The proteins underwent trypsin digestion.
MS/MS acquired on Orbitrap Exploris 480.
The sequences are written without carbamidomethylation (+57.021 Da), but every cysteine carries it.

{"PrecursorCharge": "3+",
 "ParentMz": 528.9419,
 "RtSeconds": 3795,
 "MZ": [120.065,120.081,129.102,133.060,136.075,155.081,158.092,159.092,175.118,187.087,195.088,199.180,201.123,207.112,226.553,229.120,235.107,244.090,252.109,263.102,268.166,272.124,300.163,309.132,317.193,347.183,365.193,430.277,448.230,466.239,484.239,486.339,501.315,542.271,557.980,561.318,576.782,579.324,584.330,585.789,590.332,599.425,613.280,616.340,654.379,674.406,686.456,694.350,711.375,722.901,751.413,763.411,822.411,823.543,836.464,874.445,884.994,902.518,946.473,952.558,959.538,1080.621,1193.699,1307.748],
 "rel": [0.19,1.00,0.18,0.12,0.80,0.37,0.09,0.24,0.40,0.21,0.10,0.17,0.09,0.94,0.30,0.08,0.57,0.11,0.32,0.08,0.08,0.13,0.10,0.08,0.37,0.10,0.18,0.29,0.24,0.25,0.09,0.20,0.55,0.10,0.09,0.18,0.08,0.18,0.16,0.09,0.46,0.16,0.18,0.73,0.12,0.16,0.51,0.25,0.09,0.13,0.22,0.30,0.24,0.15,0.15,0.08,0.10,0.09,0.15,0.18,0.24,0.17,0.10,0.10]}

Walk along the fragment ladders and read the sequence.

With m/z 528.9419 and charge 3+, the precursor has a neutral mass of 1583.804 Da.

y series | from C-terminus | start H2O + H+ (19.018):
y1 175.118: +156.100 = R
y3 317.193: +142.075 = a gap consistent with A + A
y4 430.277: +113.084 = L/I
y5 501.315: +71.038 = A
y6 616.340: +115.025 = D
y7 763.411: +147.071 = F
Delta (MH+ - last y): 821.40 = a gap that this step does not resolve

From a start of one proton (1.007), the b ions read from the N-terminal end:
b2 252.109: +251.102 = a gap, perhaps H + N
b3 365.193: +113.084 = L/I
b4 466.239: +101.046 = T
b5 579.324: +113.085 = L/I
b6 694.350: +115.026 = D
b7 822.411: +128.061 = Q

Putting the steps together: {251.102}LTLDQFDAL{142.075}R. This is not a full sequence. L stands for leucine or isoleucine, which have the same mass.

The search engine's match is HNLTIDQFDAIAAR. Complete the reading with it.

251.102: HN, 251.102 by calculation
142.075: AA, 142.074 by calculation
Its calculated mass is 1583.806 Da, and the precursor gives 1583.804.

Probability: 0.99
Interpreted peaks: 175.118 y1 | 317.193 y3 | 430.277 y4 | 501.315 y5 | 616.340 y6 | 763.411 y7 | 252.109 b2 | 365.193 b3 | 466.239 b4 | 579.324 b5 | 694.350 b6 | 822.411 b7 | 158.092 y1-17 | 300.163 y3-17 | 874.445 y8-17 | 347.183 b3-18 | 448.230 b4-18 | 561.318 b5-18 | 120.081 immonium F
Likely interfering peptide: VGDLTLAELK [z=2] - 272.124 b3 | 674.406 y6 | 902.518 y8 | 959.538 y9